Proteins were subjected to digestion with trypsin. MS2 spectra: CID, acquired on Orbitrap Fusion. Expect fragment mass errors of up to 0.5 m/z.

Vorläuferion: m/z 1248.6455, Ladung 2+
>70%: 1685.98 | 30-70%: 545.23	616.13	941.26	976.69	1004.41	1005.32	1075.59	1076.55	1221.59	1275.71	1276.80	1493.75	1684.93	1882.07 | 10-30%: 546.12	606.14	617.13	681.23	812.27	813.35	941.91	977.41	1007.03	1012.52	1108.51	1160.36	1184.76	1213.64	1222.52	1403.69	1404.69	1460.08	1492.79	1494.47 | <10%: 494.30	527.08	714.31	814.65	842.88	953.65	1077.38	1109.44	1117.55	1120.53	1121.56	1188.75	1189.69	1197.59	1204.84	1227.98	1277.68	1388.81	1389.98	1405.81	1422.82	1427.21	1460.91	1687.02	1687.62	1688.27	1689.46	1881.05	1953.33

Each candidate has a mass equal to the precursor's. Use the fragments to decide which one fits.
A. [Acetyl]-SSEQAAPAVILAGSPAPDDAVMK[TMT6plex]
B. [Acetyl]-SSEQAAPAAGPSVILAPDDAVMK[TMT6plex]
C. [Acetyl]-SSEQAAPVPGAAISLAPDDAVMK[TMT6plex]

The answer is C, [Acetyl]-SSEQAAPVPGAAISLAPDDAVMK[TMT6plex].

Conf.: 99%
Matched peaks: {"b5-H2O": 527.08, "b5": 545.23, "b5 iso1": 546.12, "b6": 616.13, "b6 iso1": 617.13, "b8": 812.27, "y15++": 842.88, "y17++": 941.26, "y18++": 976.69, "y7": 1004.41, "y8": 1075.59, "y8 iso1": 1076.55, "b12": 1108.51, "b12 iso1": 1109.44, "y9": 1188.75, "y9 iso1": 1189.69, "b13": 1221.59, "b13 iso1": 1222.52, "y10": 1275.71, "y10 iso1": 1276.80, "y11": 1388.81, "y11 iso1": 1389.98, "b15-H2O": 1403.69, "b15-NH3": 1404.69, "b15-NH3 iso1": 1405.81, "b16": 1492.79, "y15": 1684.93, "y17": 1881.05}